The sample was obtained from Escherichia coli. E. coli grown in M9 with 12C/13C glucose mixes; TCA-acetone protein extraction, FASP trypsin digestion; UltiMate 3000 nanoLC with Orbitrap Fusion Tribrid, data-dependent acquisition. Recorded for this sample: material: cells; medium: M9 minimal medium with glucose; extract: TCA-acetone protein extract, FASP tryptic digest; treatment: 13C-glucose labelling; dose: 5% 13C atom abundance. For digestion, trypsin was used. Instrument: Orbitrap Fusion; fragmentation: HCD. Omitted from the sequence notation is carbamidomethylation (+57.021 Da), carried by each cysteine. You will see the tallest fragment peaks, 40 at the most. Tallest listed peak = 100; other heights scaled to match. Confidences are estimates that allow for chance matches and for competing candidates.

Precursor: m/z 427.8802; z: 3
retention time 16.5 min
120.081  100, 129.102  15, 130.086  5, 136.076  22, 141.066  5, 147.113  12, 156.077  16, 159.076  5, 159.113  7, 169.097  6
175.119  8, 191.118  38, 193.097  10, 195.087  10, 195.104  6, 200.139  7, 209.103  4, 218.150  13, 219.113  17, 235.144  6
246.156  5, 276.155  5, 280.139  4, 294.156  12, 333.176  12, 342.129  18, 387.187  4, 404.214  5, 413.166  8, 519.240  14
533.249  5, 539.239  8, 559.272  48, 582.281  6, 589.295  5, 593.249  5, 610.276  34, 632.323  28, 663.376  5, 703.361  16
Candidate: GHVMNALPEDAK - very high, 99%
Modified residues: none
Precursor error: +0.4 ppm
Share of listed intensity explained: 39%
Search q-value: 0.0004
Source protein: Mannitol-1-phosphate 5-dehydrogenase (mtlD, Q8XDG9)
Protein's organism: Escherichia coli
What each peak is: 559.272 y5, 610.276 b6, 342.129 int PED, 129.102 y1-H2O, 218.150 y2, 147.113 y1, 294.156 b3, 333.176 y3, 195.087 b2, 539.239 b5, 413.166 int PEDA, 200.139 y2-H2O, 582.281 a6, 130.086 y1-NH3, 593.249 b6-NH3, 280.139 y5++